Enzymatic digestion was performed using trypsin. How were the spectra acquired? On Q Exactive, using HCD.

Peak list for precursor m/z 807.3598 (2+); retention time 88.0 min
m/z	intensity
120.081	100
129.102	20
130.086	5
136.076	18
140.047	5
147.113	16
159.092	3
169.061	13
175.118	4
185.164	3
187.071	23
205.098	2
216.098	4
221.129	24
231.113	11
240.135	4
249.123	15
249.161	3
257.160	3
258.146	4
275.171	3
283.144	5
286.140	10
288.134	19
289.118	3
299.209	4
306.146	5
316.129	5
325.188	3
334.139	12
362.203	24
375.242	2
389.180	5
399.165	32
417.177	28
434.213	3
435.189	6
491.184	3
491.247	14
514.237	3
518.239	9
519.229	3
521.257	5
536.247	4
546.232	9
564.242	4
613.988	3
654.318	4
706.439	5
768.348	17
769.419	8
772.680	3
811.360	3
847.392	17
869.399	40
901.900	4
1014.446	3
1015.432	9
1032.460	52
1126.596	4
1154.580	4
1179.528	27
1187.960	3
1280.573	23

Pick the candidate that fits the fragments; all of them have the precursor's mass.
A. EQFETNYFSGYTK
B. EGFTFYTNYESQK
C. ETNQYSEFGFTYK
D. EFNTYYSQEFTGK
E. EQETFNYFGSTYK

(B)
The counts of b and y ions that match are 1 for A, 12 for B, 1 for C, 1 for D and 1 for E.

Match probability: 0.99
Assignments: 120.081 immonium F, 1032.460 y8, 869.399 y7, 417.177 b4-H2O, 1179.528 y9, 362.203 y3, 221.129 FT-CO internal, 1280.573 y10, 187.071 b2, 129.102 y1-H2O, 136.076 immonium Y, 768.348 y6, 147.113 y1, 249.123 FT internal, 491.247 y4, 169.061 b2-H2O, 334.139 b3, 231.113 FT-H2O internal, 1015.432 y8-NH3, 435.189 b4, 316.129 b3-H2O, 130.086 y1-NH3, 306.146 a3, 258.146 y2-NH3, 564.242 b5-H2O, 216.098 TN internal, 257.160 y2-H2O, 1014.446 y8-H2O, 275.171 y2, 205.098 GF internal